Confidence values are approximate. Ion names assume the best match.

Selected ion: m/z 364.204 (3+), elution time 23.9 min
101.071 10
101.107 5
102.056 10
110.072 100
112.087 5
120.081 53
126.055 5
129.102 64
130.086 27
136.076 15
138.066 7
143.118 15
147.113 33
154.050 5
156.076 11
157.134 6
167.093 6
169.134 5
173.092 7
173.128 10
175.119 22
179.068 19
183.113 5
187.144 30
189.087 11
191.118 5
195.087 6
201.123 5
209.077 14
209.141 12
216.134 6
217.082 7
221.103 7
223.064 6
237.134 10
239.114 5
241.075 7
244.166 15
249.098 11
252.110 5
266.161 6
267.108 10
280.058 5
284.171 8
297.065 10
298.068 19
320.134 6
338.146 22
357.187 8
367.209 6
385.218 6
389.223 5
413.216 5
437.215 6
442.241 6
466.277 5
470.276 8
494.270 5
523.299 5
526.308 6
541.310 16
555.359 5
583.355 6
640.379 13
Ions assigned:
ion	m/z
immonium K	101.107
immonium E	102.056
immonium H	110.072
y1-H2O	129.102
y1-NH3	130.086
y1	147.113
a2	157.134
y2-H2O	266.161
y2	284.171
internal AEH-H2O	320.134
internal AEH	338.146
y7 2+	389.223
internal AEHV	437.215
y4	442.241
y5-H2O	523.299
y5	541.310
y6	640.379
Best hit: IAEHVVTGHK
Posterior probability: 0.99
Mods: none
Molecular formula: C48H79N15O14
Theoretical neutral mass: 1089.5931 Da
Explained intensity: 42%
Bonds covered: 6 of 9
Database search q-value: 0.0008
Precursor neutral mass: 1089.590 Da
Residues whose order the peaks leave open: I1-E3, T7-G8

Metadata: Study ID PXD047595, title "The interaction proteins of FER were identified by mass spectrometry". Organism(s): Arabidopsis thaliana. Bead-bound IP proteins denatured in GdmCl, filter-aided (10 kDa) trypsin digestion, C18 StageTip desalting; nano-LC C18 90 min gradient on Q Exactive Plus, top-20 DDA HCD. Conditions of this sample: genotype: FER-GFP transgenic; treatment: FER-GFP pull-down. Protease used: trypsin. These are HCD spectra acquired on Q Exactive Plus.